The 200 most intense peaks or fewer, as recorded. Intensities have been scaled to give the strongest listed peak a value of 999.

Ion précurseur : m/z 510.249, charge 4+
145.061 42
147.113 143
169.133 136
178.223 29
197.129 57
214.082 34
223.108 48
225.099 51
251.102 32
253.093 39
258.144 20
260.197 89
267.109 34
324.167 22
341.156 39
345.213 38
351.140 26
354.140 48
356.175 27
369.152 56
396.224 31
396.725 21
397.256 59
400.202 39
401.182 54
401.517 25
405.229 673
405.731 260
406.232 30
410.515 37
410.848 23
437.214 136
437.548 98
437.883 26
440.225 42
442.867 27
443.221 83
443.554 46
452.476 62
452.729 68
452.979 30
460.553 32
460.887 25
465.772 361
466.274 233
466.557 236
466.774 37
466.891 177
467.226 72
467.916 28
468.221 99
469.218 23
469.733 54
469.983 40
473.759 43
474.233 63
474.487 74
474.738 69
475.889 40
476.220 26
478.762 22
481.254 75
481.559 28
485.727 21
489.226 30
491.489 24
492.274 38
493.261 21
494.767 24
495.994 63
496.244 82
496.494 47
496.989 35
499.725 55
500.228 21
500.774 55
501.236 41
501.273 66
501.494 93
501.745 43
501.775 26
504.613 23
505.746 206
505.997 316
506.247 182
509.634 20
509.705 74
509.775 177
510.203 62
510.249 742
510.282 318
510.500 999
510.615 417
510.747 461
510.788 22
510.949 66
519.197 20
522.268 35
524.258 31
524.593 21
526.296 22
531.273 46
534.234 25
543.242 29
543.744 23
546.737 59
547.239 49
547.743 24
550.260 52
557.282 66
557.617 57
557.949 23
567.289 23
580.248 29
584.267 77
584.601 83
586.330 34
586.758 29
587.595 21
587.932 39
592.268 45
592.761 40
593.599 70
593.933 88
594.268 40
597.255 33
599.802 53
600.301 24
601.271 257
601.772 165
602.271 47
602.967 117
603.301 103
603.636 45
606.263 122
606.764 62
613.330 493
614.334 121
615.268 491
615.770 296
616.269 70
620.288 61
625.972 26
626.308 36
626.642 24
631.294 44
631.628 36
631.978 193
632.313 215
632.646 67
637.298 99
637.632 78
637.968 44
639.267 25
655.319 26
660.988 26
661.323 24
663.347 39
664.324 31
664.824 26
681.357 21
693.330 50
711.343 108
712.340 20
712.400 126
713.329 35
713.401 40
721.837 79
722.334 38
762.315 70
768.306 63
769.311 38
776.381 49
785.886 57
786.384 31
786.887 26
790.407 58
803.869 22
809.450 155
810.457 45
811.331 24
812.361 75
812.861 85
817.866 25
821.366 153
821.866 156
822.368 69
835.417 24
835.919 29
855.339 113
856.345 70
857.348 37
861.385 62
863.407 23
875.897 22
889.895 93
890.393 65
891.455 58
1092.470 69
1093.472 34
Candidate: GSSHVKDEHDHPVSEHLK, probability 0.99
Elemental formula: C86H132N28O30
Calculated mass: 2036.9664 Da
Explained intensity: 66%
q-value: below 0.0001
Precursor neutral mass: 2036.967 Da
Order not fixed by the main ion series: none
Fragment matches: 145.061 (b2+), 147.113 (y1+), 169.133 (PV-CO internal), 197.129 (PV internal), 214.082 (b3-H2O+), 225.099 (SH internal), 253.093 (HD internal), 260.197 (y2+), 324.167 (SHV internal), 341.156 (a4+), 351.140 (b4-H2O+), 354.140 (SEH internal), 356.175 (b7++), 369.152 (b4+), 396.224 (y7-H2O++), 396.725 (y7-H2O++ isotope), 397.256 (y3+), 400.202 (y10+++), 405.229 (y7++), 405.731 (y7++ isotope), 406.232 (y7++ 2nd isotope), 410.515 (b11+++), 410.848 (b11+++ isotope), 440.225 (a5+), 442.867 (b12+++), 443.221 (y11+++), 443.554 (y11+++ isotope), 452.476 (y15++++), 452.729 (y15++++ isotope), 452.979 (y15++++ 2nd isotope), 467.226 (SEHL internal), 468.221 (b5+), 473.759 (y8++), 474.233 (y16++++), 474.487 (y16++++ isotope), 474.738 (y16++++ 2nd isotope), 475.889 (b13+++), 476.220 (b13+++ isotope), 481.559 (y12+++), 489.226 (b9++), 495.994 (y17++++), 496.244 (y17++++ isotope), 496.494 (y17++++ 2nd isotope), 505.746 (p-H2O++++), 505.997 (p-NH3++++), 506.247 (p-NH3++++ isotope), 510.249 (p++++), 510.500 (p++++ isotope), 510.747 (p++++ 2nd isotope), 519.197 (EHDH internal), 522.268 (y9-H2O++), 524.258 (y13+++), 524.593 (y13+++ isotope), 526.296 (y4+), 531.273 (y9++), 546.737 (b10++), 547.239 (b10++ isotope), 547.743 (b10++ 2nd isotope), 550.260 (PVSEH internal), 557.282 (y14+++), 557.617 (y14+++ isotope), 557.949 (y14+++ 2nd isotope), 593.599 (b16+++), 593.933 (b16+++ isotope), 594.268 (b16+++ 2nd isotope), 599.802 (y10++), 600.301 (y10++ isotope), 602.967 (y15+++), 603.301 (y15+++ isotope), 603.636 (y15+++ 2nd isotope), 606.263 (b11-H2O++), 606.764 (b11-H2O++ isotope), 613.330 (y5+), 614.334 (y5+ isotope), 615.268 (b11++), 615.770 (b11++ isotope), 616.269 (b11++ 2nd isotope), 631.294 (b17+++), 631.628 (b17+++ isotope), 631.978 (y16+++), 632.313 (y16+++ isotope), 632.646 (y16+++ 2nd isotope), 655.319 (y11-H2O++), 660.988 (y17+++), 661.323 (y17+++ isotope), 663.347 (PVSEHL internal), 664.324 (y11++), 664.824 (y11++ isotope), 693.330 (b7-H2O+), 711.343 (b7+), 712.340 (b7+ isotope), 712.400 (y6+), 713.329 (b13++), 713.401 (y6+ isotope), 721.837 (y12++), 722.334 (y12++ isotope), 785.886 (y13++), 786.384 (y13++ isotope), 786.887 (y13++ 2nd isotope), 809.450 (y7+), 810.457 (y7+ isotope), 812.361 (b15-H2O++), 812.861 (b15-H2O++ isotope), 821.366 (b15++), 821.866 (b15++ isotope), 822.368 (b15++ 2nd isotope), 835.417 (y14++), 835.919 (y14++ isotope), 889.895 (b16++), 890.393 (b16++ isotope), 1092.470 (b10+), 1093.472 (b10+ isotope)
Probably mixed in: HEGAGQSSGVTDQEK [z=3] - 267.109 (b2+), 580.248 (b6+), 620.288 (y5+), 776.381 (y7+), 811.331 (b9+), 863.407 (y8+)

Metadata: The sample was sourced from Mus musculus. Sample conditions: strain: TSGFP trophoblast stem cell line; material: trophoblast stem cells; genotype: Tbl1x-3xFlag overexpression; treatment: PD0325901; dose: 3 µM; extract: anti-FLAG co-immunoprecipitation of nuclear extract, on-bead digest; method: Orbitrap Fusion Lumos. Peptides were produced with trypsin as the protease. Fragmentation mode: HCD.